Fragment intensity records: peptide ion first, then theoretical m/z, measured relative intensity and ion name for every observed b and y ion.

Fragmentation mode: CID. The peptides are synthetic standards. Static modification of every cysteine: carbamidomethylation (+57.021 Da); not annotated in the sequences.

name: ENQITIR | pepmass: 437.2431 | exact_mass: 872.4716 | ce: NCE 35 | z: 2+
175.1190|17 [y1]
244.0928|3 [b2]
288.2030|21 [y2]
315.7003|4 [y5 2+]
372.1514|3 [b3]
372.7218|1 [y6 2+]
389.2507|100 [y3]
485.2354|4 [b4]
502.3347|22 [y4]
586.2831|1 [b5]
630.3933|7 [y5]
699.3672|1 [b6]
744.4363|1 [y6]
END

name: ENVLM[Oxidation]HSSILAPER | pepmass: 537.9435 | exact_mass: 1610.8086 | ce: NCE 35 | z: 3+
175.1190|2 [y1]
201.1108|9 [y3 2+]
236.6293|6 [y4 2+]
244.0928|3 [b2]
293.1714|16 [y5 2+]
304.1616|3 [y2]
343.1612|3 [b3]
370.6734|1 [b6 2+]
393.2294|1 [y7 2+]
401.2143|100 [y3]
414.1895|1 [b7 2+]
456.2453|2 [b4]
457.7055|5 [b8 2+]
472.2514|89 [y4]
505.2749|18 [y9 2+]
514.2475|13 [b9 2+]
570.7896|26 [b10 2+]
578.7926|41 [y10 2+]
585.3355|94 [y5]
603.2807|1 [b5]
606.3081|25 [b11 2+]
635.3347|28 [y11 2+]
654.8345|1 [b12 2+]
684.8688|25 [y12 2+]
698.4196|10 [y6]
740.3396|1 [b6]
741.8903|1 [y13 2+]
785.4516|3 [y7]
827.3716|1 [b7]
872.4836|1 [y8]
914.4036|2 [b8]
1009.5425|41 [y9]
1027.4877|3 [b9]
1140.5718|1 [b10]
1156.5779|1 [y10]
1211.6089|1 [b11]
END

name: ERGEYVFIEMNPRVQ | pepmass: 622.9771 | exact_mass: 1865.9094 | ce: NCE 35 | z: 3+
201.6266|1 [y3 2+]
246.1448|6 [y2]
250.1530|2 [y4 2+]
286.1510|1 [b2]
307.1745|3 [y5 2+]
318.1428|1 [b5 2+]
343.1725|1 [b3]
367.6770|1 [b6 2+]
372.6947|5 [y6 2+]
402.2459|6 [y3]
437.2160|4 [y7 2+]
441.2112|14 [b7 2+]
472.2150|2 [b4]
493.7580|9 [y8 2+]
497.7533|31 [b8 2+]
499.2987|100 [y4]
562.2745|38 [b9 2+]
567.2922|11 [y9 2+]
613.3416|37 [y5]
616.8264|2 [y10 2+]
627.7948|7 [b10 2+]
635.2784|8 [b5]
684.8163|100 [b11 2+]
698.3581|2 [y11 2+]
733.3427|7 [b12 2+]
734.3468|18 [b6]
744.3821|30 [y6]
791.3901|1 [y13 2+]
811.3932|34 [b13 2+]
860.9274|41 [b14 2+]
869.4407|5 [y14 2+]
873.4247|24 [y7]
881.4152|24 [b7]
986.5088|9 [y8]
994.4993|13 [b8]
1123.5419|12 [b9]
1133.5771|1 [y9]
1232.6456|1 [y10]
1254.5823|1 [b10]
1368.6252|1 [b11]
END